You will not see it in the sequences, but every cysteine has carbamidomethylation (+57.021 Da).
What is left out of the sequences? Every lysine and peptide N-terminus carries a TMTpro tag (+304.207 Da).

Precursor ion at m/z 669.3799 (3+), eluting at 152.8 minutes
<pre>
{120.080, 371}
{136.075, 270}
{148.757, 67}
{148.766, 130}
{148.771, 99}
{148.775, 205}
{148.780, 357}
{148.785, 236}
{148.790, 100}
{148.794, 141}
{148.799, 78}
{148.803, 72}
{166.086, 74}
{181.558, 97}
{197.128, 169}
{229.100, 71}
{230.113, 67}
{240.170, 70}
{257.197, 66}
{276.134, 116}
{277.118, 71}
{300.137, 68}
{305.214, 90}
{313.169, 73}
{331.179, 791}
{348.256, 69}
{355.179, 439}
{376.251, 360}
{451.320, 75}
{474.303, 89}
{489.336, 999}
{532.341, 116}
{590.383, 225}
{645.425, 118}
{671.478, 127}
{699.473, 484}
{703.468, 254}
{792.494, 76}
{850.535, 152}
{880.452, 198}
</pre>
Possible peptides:
1) TIALFYLGSFDSIVR - 0.90
Mods: only the fixed ones; Chemical formula: C89[13C]7H149N19[15N]2O25; Theoretical neutral mass: 2005.1209 Da; Precursor mass error: -1.5 ppm; Intensity explained: 21%; Backbone bonds with an ion: 5 of 14; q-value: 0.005; From protein: 3-ketodihydrosphingosine reductase (KDSR, Q06136); Taxon: Homo sapiens; Order taken from the database: T1-A3, Y6-L7, G8-D11, S12-R15
Annotation:
120.08	immonium F
136.08	immonium Y
305.21	intact tag
474.30	y4+
590.38	b3+
703.47	b4+
850.54	b5+
880.45	y8+

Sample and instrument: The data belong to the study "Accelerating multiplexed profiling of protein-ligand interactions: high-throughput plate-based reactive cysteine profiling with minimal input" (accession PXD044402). The sample was taken from Homo sapiens. Conditions of this sample: strain: HEK293T; material: cell lysate; extract: DBIA-labelled cysteine peptides, streptavidin enrichment. Digestion protease: trypsin. Instrument: Orbitrap Eclipse, HCD.